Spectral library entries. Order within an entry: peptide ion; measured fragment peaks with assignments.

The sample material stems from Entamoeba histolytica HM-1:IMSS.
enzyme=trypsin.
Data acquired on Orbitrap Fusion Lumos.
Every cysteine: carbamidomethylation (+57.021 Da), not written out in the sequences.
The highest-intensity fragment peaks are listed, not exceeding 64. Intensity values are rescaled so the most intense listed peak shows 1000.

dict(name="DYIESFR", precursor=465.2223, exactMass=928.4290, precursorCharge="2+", x=[824.39, 651.35, 634.32, 633.33, 615.32, 538.26, 521.24, 520.25, 409.22, 392.19, 346.17, 330.17, 322.19, 318.14, 305.16, 300.20, 279.10, 270.19, 261.09, 251.10, 249.16, 244.21, 243.13, 235.11, 234.08, 233.09, 221.14, 217.08, 215.14, 207.11, 206.08, 201.12, 199.18, 191.08, 188.07, 187.14, 185.16, 175.12, 158.09, 157.13, 147.11, 146.06, 136.08, 135.07, 130.09, 129.10, 120.08, 115.09, 112.09, 110.07, 102.05, 101.07], i=[19, 678, 21, 17, 10, 603, 20, 75, 235, 42, 20, 18, 29, 20, 47, 41, 193, 11, 21, 1000, 37, 81, 37, 25, 14, 60, 13, 12, 38, 40, 42, 15, 23, 38, 17, 18, 18, 130, 40, 11, 28, 22, 240, 13, 24, 49, 91, 12, 12, 30, 26, 16], ann=["", "y5", "y5-NH3", "y5-H2O", "", "y4", "y4-NH3", "y4-H2O", "y3", "y3-NH3", "", "int(IES)", "y2", "", "y2-NH3", "", "b2", "", "b2-H2O", "a2", "", "", "int(IE)", "int(SF)", "", "", "", "int(ES)", "int(IE-CO)", "int(SF-CO)", "", "", "", "", "", "", "", "y1", "y1-NH3", "", "", "", "immonium Y", "", "", "", "immonium F", "", "immonium R-NH3", "", "immonium E", ""])
How sure: high

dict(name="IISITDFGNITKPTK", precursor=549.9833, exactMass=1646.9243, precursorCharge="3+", x=[1221.65, 1204.63, 1120.60, 1039.53, 1005.57, 886.56, 872.51, 871.51, 858.50, 821.49, 801.48, 773.48, 711.38, 702.38, 700.40, 687.44, 672.43, 672.36, 667.87, 658.38, 657.37, 648.30, 638.81, 631.34, 611.33, 574.36, 560.80, 559.34, 532.27, 503.29, 473.31, 417.20, 399.19, 386.20, 373.21, 345.21, 327.20, 314.21, 310.21, 302.17, 300.20, 296.20, 244.21, 244.17, 242.19, 239.10, 235.11, 230.15, 227.18, 226.12, 221.08, 217.08, 215.14, 215.10, 201.12, 199.18, 199.11, 197.13, 187.14, 187.11, 185.17, 175.12, 173.13, 171.11], i=[301, 43, 171, 103, 185, 184, 108, 54, 287, 94, 69, 215, 145, 48, 59, 62, 105, 49, 45, 62, 58, 61, 49, 85, 255, 161, 50, 85, 110, 128, 121, 60, 48, 59, 65, 464, 46, 58, 48, 54, 149, 74, 287, 90, 45, 53, 44, 96, 292, 46, 46, 106, 108, 213, 397, 1000, 58, 50, 97, 404, 64, 56, 828, 45], ann=["y11", "y11-NH3", "y10", "", "y9", "", "", "", "y8", "", "y7", "", "y13++", "y13-H2O++", "", "y6", "", "", "y12++", "", "", "", "", "", "y11++", "y5", "y10++", "", "", "y9++", "y4", "int(SITD)", "", "int(GNIT)", "", "y3", "y3-H2O", "b3", "", "int(SIT)", "", "b3-H2O", "", "", "", "", "", "y2-H2O", "b2", "", "", "int(TD)", "int(IT)", "", "int(IS)", "a2", "int(PT)", "int(IT-H2O)", "int(IT-CO)", "", "", "", "int(IS-CO)", "int(PT-CO)"])
How sure: high